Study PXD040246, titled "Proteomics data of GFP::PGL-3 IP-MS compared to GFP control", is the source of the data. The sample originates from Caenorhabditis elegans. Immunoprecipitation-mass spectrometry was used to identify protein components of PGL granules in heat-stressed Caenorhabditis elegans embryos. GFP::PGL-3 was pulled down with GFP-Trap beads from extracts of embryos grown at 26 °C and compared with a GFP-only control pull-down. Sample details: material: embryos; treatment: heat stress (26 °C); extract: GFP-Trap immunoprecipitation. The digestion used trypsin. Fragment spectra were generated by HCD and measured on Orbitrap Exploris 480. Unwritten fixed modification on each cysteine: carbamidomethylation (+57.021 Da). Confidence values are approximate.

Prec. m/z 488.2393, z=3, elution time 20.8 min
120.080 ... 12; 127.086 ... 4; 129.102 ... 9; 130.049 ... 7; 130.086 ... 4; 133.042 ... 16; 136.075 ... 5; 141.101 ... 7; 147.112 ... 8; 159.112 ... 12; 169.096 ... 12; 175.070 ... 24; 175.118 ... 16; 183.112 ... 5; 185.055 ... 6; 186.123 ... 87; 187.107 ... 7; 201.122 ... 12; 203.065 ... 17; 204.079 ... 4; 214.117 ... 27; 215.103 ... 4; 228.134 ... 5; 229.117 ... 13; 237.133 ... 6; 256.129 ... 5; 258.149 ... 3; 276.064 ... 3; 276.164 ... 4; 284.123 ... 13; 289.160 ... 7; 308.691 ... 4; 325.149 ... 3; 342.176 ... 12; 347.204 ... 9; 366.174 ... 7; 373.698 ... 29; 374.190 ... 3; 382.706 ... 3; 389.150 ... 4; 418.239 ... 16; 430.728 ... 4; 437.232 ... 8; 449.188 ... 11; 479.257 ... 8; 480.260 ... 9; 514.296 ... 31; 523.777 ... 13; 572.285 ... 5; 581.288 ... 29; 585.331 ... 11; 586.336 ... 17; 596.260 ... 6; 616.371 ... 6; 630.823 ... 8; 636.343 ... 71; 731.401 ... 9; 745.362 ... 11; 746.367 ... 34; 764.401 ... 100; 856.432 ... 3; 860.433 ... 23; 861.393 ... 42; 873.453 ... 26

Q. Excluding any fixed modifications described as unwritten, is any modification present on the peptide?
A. No reportable modification.

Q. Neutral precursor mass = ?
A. 1461.696 Da, from (m/z − 1.00728) × 3.

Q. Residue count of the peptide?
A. Length: 13 residues.

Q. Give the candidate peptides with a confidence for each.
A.
- DSVDSVEDERLAK, 0.99

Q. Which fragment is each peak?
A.
581.288	y10++
175.070	a2
860.433	y7
203.065	b2
284.123	b3-H2O
523.777	y9++
201.122	y2-NH3
731.401	y6
129.102	y1-H2O
480.260	y8++
147.112	y1
630.823	y11++
185.055	b2-H2O
616.371	y5
572.285	y10-H2O++
130.086	y1-NH3
430.728	y7++
308.691	y5++

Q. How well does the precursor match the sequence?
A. Using the theoretical m/z of 488.2388, one obtains an error of +0.9 ppm.

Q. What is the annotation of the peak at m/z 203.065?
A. The peak at m/z 203.065 is b2: the first 2 residues (DS), charge 1+.